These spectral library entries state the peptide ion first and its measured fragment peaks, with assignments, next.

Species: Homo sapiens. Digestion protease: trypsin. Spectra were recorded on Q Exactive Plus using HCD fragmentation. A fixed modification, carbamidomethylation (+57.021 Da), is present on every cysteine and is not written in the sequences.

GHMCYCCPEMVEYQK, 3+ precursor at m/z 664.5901
<peaks>
116.016:0.293
129.102:0.219 <y_1-H2O>
133.043:1.000 <C(cam) immonium>
136.076:0.925 <Y immonium>
147.113:0.185 <y_1>
195.087:0.152 <b_2>
199.107:0.149 <int PE-CO>
227.102:0.363 <int PE>
251.151:0.142
275.172:0.171 <y_2>
311.119:0.283
326.128:0.190 <b_3>
391.130:0.141
397.217:0.150
438.234:0.308 <y_3>
486.157:0.336 <b_4>
512.246:0.305 <y_8++>
512.741:0.150
560.282:0.497
567.282:0.348 <y_4>
586.262:0.149
621.226:0.190 <a_5>
647.356:0.135
649.223:0.467 <b_5>
659.351:0.221
666.345:0.320 <y_5>
718.248:0.214
797.381:0.577 <y_6>
798.405:0.189
809.249:0.574 <b_6>
822.404:0.193
823.425:0.156
869.932:0.199
878.262:0.180
926.432:0.228 <y_7>
969.295:0.378 <b_7>
1005.482:0.140 <y_8-H2O>
1023.490:0.990 <y_8>
1099.520:0.248
1195.370:0.147 <b_9>
</peaks>
Certainty: 99%